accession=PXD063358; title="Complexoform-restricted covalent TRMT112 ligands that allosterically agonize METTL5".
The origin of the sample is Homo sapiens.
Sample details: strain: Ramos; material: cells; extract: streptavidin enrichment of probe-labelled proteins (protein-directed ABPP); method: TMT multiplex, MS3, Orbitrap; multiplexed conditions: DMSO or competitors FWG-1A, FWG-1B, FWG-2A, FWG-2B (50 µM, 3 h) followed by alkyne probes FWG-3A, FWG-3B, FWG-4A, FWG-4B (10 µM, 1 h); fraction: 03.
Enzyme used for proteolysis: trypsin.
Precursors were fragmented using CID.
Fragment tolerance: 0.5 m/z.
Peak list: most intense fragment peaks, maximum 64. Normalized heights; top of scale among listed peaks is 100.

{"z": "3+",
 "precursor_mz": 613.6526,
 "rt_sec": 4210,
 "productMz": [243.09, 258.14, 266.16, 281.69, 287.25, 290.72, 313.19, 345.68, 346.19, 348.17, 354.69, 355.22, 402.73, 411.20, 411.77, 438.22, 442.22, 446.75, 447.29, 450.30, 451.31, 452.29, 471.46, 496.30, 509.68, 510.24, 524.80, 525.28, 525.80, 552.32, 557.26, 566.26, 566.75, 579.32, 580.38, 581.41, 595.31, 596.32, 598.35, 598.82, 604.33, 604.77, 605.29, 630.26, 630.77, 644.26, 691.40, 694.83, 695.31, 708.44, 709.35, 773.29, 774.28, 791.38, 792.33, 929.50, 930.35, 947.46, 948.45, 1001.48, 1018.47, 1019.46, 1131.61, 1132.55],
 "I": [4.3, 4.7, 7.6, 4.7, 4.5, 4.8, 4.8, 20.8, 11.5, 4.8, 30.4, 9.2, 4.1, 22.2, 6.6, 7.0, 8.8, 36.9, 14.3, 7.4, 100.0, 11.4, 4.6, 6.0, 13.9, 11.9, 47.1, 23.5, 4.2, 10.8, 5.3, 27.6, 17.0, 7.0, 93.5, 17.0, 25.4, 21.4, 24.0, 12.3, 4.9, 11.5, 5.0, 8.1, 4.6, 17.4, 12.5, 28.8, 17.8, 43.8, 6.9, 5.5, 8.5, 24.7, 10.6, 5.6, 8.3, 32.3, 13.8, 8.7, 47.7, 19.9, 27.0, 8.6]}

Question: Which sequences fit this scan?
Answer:
1. IEDGNDFGVAIQEK(tmtpro), 99%

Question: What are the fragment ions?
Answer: [(243.09, "b2"), (290.72, "y2²⁺"), (354.69, "y3²⁺"), (446.75, "y5²⁺"), (451.31, "y1"), (452.29, "y1 iso1"), (496.30, "y6²⁺"), (509.68, "b10²⁺"), (524.80, "y7²⁺"), (557.26, "b11-H2O²⁺"), (566.26, "b11²⁺"), (580.38, "y2"), (581.41, "y2 iso1"), (598.35, "y8²⁺"), (630.26, "b12²⁺"), (644.26, "b6"), (691.40, "y3-NH3"), (694.83, "b13²⁺"), (708.44, "y3"), (709.35, "y3 iso1"), (773.29, "b7-H2O"), (774.28, "b7-NH3"), (791.38, "b7"), (792.33, "b7 iso1"), (929.50, "b9-H2O"), (947.46, "b9"), (948.45, "b9 iso1"), (1001.48, "b10-NH3"), (1018.47, "b10"), (1019.46, "b10 iso1"), (1131.61, "b11"), (1132.55, "b11 iso1")]

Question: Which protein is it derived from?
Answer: Proteasome activator complex subunit 2 (PSME2, Q9UL46), residues 132 to 145.

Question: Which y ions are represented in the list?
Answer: y1, y2, y3, y5, y6, y7 and y8.

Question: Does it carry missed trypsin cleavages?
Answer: None were missed.